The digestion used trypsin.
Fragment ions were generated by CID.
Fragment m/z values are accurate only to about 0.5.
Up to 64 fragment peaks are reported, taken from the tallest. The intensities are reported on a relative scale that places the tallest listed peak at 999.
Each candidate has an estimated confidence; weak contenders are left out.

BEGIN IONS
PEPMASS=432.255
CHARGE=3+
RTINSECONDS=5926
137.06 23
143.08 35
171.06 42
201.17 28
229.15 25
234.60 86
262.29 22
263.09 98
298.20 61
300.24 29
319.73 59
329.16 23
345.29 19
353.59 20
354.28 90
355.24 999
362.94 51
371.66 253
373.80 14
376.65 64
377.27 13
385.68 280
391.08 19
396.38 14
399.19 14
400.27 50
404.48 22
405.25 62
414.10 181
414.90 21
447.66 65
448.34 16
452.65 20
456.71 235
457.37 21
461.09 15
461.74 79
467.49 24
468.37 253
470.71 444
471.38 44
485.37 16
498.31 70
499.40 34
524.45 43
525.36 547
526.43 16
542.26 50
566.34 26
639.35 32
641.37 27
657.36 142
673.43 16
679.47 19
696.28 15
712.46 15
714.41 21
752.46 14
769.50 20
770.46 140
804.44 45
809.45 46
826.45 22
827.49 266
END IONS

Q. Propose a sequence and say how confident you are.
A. YK(+8.01)LEDLGLGLR(+10.01), confident, 99%

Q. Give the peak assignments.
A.
y4^2: 234.60
y5^2: 263.09
y2: 298.20
b2: 300.24
y6^2: 319.73
b5^2: 329.16
y3: 355.24
b6^2: 385.68
b7^2: 414.10
y4: 468.37
b8^2: 470.71
y9^2: 498.31
y5: 525.36
y5 13C: 526.43
b4: 542.26
y10^2: 566.34
b5-H2O: 639.35
b5: 657.36
b6: 770.46
b7-H2O: 809.45
b7: 827.49

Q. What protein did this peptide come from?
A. DNA-directed RNA polymerase subunit alpha (rpoA, A6QJ66), residues 301 to 311.